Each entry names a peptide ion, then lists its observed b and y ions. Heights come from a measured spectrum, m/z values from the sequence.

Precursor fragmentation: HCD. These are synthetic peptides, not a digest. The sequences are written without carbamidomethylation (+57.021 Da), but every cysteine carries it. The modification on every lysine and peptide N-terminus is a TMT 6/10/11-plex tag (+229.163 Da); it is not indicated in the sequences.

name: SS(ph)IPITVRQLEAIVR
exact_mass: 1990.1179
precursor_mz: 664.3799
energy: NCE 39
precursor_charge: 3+
x: [175.119, 274.187, 294.179, 317.202, 458.309, 484.201, 492.801, 542.335, 587.351, 592.859, 597.285, 697.928, 700.435, 754.470, 767.416, 802.934, 828.494]
intensity: [100, 9, 9, 39, 51, 13, 7, 20, 11, 8, 10, 58, 18, 72, 22, 24, 36]
assignment: ["y1", "y2", "y5++", "b1", "y4", "b2", "y8++", "y9++", "y5", "y10++", "b3", "y12++", "y6", "y13++", "b11++", "b12++", "y7"]

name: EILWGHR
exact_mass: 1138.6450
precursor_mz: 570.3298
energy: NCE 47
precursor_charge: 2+
x: [175.119, 312.178, 359.213, 369.199, 472.297, 555.279, 585.381, 668.363, 771.460, 781.447, 828.482]
intensity: [96, 9, 100, 10, 73, 11, 57, 8, 7, 11, 11]
assignment: ["y1", "y2", "b1", "y3", "b2", "y4", "b3", "y5", "b4", "y6", "b5"]

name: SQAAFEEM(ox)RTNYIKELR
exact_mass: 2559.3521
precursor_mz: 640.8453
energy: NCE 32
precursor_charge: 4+
x: [175.119, 288.203, 445.261, 474.619, 516.298, 523.631, 566.645, 582.851, 587.335, 633.374, 715.379, 734.403, 758.393, 796.087, 863.446, 992.489]
intensity: [27, 100, 7, 7, 20, 33, 13, 13, 33, 13, 7, 13, 80, 20, 20, 20]
assignment: ["y1", "y2", "b2", "y9+++", "b3", "y10+++", "y11+++", "y7++", "b4", "y8++", "b14+++", "b5", "b15+++", "b16+++", "b6", "b7"]

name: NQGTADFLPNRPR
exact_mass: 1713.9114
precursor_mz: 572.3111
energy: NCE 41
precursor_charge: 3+
x: [175.119, 272.172, 320.188, 344.213, 376.730, 428.273, 450.264, 472.272, 507.778, 529.293, 542.316, 543.296, 622.331, 630.341, 639.369, 686.360, 701.378, 752.453, 816.405, 899.521, 963.473, 1076.557]
intensity: [20, 20, 32, 18, 8, 2, 36, 15, 2, 19, 3, 2, 75, 19, 49, 2, 11, 3, 100, 6, 16, 3]
assignment: ["y1", "y2", "y5++", "b1", "y6++", "y3", "y7++", "b2", "y8++", "b3", "y4", "y9++", "y11++", "b4", "y5", "y12++", "b5", "y6", "b6", "y7", "b7", "b8"]

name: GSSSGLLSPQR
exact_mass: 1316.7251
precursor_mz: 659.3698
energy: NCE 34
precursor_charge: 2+
x: [175.119, 287.192, 303.178, 374.224, 400.230, 461.256, 487.262, 548.288, 600.346, 605.309, 713.430, 718.393, 770.452, 831.477, 857.484, 918.509, 944.516, 1031.548, 1143.621]
intensity: [100, 12, 2, 11, 21, 9, 54, 8, 7, 18, 2, 45, 6, 38, 6, 48, 8, 6, 7]
assignment: ["y1", "b1", "y2", "b2", "y3", "b3", "y4", "b4", "y5", "b5", "y6", "b6", "y7", "b7", "y8", "b8", "y9", "y10", "b10"]

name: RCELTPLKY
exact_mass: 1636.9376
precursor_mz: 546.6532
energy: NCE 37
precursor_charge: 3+
x: [182.081, 273.655, 338.176, 375.242, 386.271, 394.718, 425.765, 445.242, 493.768, 539.339, 546.829, 550.310, 652.423, 675.345, 749.476, 788.429, 850.524, 889.476, 963.608, 1099.613, 1252.681]
intensity: [6, 3, 53, 14, 5, 11, 2, 23, 6, 55, 5, 7, 34, 15, 100, 9, 14, 14, 5, 7, 2]
assignment: ["y1", "b2++", "b3++", "y4++", "b1", "b4++", "y5++", "b5++", "b6++", "y2", "y7++", "b7++", "y3", "b3", "y4", "b4", "y5", "b5", "y6", "b7", "y8"]

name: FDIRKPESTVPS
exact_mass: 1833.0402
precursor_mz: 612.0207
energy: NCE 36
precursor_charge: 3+
x: [203.103, 302.171, 377.239, 381.229, 492.266, 559.858, 605.350, 671.898, 672.906, 716.422, 729.412, 761.451, 766.945, 816.480]
intensity: [86, 2, 5, 1, 100, 4, 2, 50, 9, 7, 2, 1, 30, 14]
assignment: ["y2", "y3", "b1", "b4++", "b2", "b5++", "b3", "y10++", "b7++", "b8++", "y11++", "b4", "b9++", "b10++"]

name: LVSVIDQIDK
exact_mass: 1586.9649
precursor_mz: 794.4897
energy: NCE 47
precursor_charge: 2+
x: [343.254, 376.276, 442.323, 491.303, 529.355, 604.387, 628.423, 732.445, 741.507, 847.472, 856.534, 960.556, 984.593]
intensity: [100, 61, 43, 13, 50, 5, 14, 5, 4, 3, 10, 2, 2]
assignment: ["b1", "y1", "b2", "y2", "b3", "y3", "b4", "y4", "b5", "y5", "b6", "y6", "b7"]

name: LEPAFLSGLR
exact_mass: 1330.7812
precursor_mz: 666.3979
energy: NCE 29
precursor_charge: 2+
x: [175.119, 343.254, 432.257, 472.297, 545.341, 640.387, 692.409, 787.455, 860.499, 900.539, 987.571, 989.541, 1044.593, 1157.677]
intensity: [39, 34, 3, 84, 2, 8, 3, 23, 100, 15, 11, 37, 16, 21]
assignment: ["y1", "b1", "y4", "b2", "y5", "b4", "y6", "b5", "y8", "b6", "b7", "y9", "b8", "b9"]

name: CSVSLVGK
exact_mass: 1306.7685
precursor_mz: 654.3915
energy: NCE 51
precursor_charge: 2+
x: [376.276, 390.201, 433.297, 477.233, 532.366, 576.301, 663.333, 776.417]
intensity: [25, 100, 39, 75, 13, 42, 57, 5]
assignment: ["y1", "b1", "y2", "b2", "y3", "b3", "b4", "b5"]

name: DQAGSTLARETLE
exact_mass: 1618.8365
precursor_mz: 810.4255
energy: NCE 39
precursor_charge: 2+
x: [148.060, 261.145, 345.197, 473.256, 544.293, 565.312, 601.314, 629.833, 647.336, 680.357, 688.346, 718.373, 736.899, 789.394, 831.457, 902.478, 932.505, 973.515, 1019.537, 1076.558, 1147.595, 1275.654]
intensity: [9, 13, 100, 43, 21, 16, 22, 6, 7, 9, 21, 7, 6, 42, 7, 18, 3, 12, 3, 12, 12, 23]
assignment: ["y1", "y2", "b1", "b2", "b3", "b9++", "b4", "b10++", "y5", "b11++", "b5", "y6", "b12++", "b6", "y7", "b7", "y8", "b8", "y9", "y10", "y11", "y12"]

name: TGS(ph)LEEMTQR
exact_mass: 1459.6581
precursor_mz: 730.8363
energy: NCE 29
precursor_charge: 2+
x: [175.119, 303.178, 331.218, 388.239, 404.225, 535.266, 664.308, 793.351, 797.364, 906.435, 926.407, 1286.554]
intensity: [100, 15, 20, 16, 15, 40, 47, 15, 16, 35, 14, 8]
assignment: ["y1", "y2", "b1", "b2", "y3", "y4", "y5", "y6", "b5", "y7", "b6", "b9"]